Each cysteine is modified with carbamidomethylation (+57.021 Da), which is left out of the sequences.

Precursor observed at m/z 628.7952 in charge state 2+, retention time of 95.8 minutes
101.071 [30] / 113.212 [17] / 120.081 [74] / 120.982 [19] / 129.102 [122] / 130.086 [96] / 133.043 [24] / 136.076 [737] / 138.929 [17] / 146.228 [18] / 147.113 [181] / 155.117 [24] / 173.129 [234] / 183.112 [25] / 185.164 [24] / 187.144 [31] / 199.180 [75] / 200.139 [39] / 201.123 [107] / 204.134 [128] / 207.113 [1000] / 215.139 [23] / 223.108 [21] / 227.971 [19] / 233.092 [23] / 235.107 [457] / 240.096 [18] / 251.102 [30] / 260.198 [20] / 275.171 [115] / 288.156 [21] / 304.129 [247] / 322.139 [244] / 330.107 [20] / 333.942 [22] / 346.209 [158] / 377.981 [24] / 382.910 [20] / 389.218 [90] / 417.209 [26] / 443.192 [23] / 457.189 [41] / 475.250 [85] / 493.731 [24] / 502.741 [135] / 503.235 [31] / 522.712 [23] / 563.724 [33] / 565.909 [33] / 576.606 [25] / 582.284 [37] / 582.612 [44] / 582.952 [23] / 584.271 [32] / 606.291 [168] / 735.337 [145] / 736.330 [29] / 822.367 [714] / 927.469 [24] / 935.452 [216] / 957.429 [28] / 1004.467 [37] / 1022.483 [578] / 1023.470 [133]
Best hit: AYSLSEMEAAGK
Conf.: very strong, 99%
Elemental formula: C53H85N13O20S; Bond coverage: 10 of 11; Protein: DnaJ homolog subfamily B member 2 (DNAJB2, P25686); Location: 260-271; Taxon: Homo sapiens
Interpreted peaks:
  129.102 y1-H2O
  130.086 y1-NH3
  136.076 Imm-Y
  147.113 y1
  173.129 internal SL-CO
  183.112 internal SL-H2O
  201.123 internal SL
  204.134 y2
  207.113 a2
  223.108 internal YS-CO
  233.092 internal YS-H2O
  235.107 b2
  251.102 internal YS
  275.171 y3
  288.156 internal SLS
  304.129 b3-H2O
  322.139 b3
  346.209 y4
  417.209 b4-H2O
  475.250 y5
  502.741 y10-H2O^2
  503.235 y10-NH3^2
  584.271 y11-H2O^2
  606.291 y6
  735.337 y7
  822.367 y8
  935.452 y9
  1004.467 y10-H2O
  1022.483 y10

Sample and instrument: Species: Homo sapiens. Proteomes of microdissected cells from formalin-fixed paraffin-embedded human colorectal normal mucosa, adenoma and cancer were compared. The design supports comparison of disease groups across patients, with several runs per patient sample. Sample conditions: material: colorectal tissue, microdissected cells (FFPE); clinical group: cancer. Fragmentation: HCD.